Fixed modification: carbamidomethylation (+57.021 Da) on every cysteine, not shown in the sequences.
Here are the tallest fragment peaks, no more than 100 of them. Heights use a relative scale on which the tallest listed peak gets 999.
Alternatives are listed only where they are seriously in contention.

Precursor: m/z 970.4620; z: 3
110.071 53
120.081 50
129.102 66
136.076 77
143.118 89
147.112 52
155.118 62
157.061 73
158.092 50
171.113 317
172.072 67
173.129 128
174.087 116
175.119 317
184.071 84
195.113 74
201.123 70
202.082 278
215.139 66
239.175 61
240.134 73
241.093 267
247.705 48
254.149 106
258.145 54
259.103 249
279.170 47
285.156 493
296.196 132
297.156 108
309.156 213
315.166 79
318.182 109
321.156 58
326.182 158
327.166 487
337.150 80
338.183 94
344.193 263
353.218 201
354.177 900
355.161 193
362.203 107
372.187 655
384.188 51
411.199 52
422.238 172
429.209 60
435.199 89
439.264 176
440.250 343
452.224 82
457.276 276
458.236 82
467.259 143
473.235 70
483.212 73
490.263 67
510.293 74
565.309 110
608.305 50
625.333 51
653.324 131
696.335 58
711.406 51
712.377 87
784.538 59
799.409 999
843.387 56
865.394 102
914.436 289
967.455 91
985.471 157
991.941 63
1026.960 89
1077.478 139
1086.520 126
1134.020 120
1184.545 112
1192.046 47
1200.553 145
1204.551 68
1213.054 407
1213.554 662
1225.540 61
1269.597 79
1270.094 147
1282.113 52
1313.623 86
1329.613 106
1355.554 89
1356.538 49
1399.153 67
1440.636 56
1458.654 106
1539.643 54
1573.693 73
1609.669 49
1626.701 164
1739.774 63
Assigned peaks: 175.119 [y1]; 338.183 [y2]; 452.224 [y3]; 565.309 [y4]; 712.377 [y5]; 799.409 [y6]; 914.436 [y7]; 985.471 [y8]; 1086.520 [y9]; 1200.553 [y10]; 1329.613 [y11]; 1458.654 [y12]; 865.394 [y14(2+)]; 1026.960 [y17(2+)]; 1077.478 [y18(2+)]; 1134.020 [y19(2+)]; 1184.545 [y20(2+)]; 1213.054 [y21(2+)]; 1269.597 [y22(2+)]; 171.113 [b2]; 285.156 [b3]; 372.187 [b4]; 158.092 [y1-NH3]; 321.156 [y2-NH3]; 435.199 [y3-NH3]; 967.455 [y8-H2O]; 1440.636 [y12-H2O]; 1204.551 [y21-NH3(2+)]; 354.177 [b4-H2O]; 355.161 [b4-NH3]; 467.259 [b5-H2O]; 625.333 [b7-H2O]; 143.118 [a2]; 344.193 [a4]; 172.072 [internal GN]; 173.129 [internal SI-CO]; 174.087 [internal NS-CO]; 184.071 [internal NS-H2O]; 201.123 [internal SI]; 202.082 [internal NS]; 215.139 [internal TL]; 240.134 [internal SIG-H2O]; 241.093 [internal GNS-H2O]; 258.145 [internal SIG]; 259.103 [internal GNS]; 297.156 [internal NSI-H2O]; 315.166 [internal NSI]; 110.071 [immonium H]; 120.081 [immonium F]; 136.076 [immonium Y]; 1213.554 [y21(2+) iso1]; 1270.094 [y22(2+) iso1]
ID: LGNSIGTLTAHDRDEENTAN[+0.9840]SFLNYR (near certain)
Modifications: deamidation on N20
Backbone bonds with an ion: 21 of 25
Organism: Homo sapiens
Neutral mass: 2908.364 Da

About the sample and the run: The sample originates from Homo sapiens. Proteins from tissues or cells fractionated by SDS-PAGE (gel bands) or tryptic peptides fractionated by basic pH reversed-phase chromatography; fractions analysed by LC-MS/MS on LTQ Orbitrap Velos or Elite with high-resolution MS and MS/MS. Proteolysis was carried out with trypsin. Fragmented by HCD.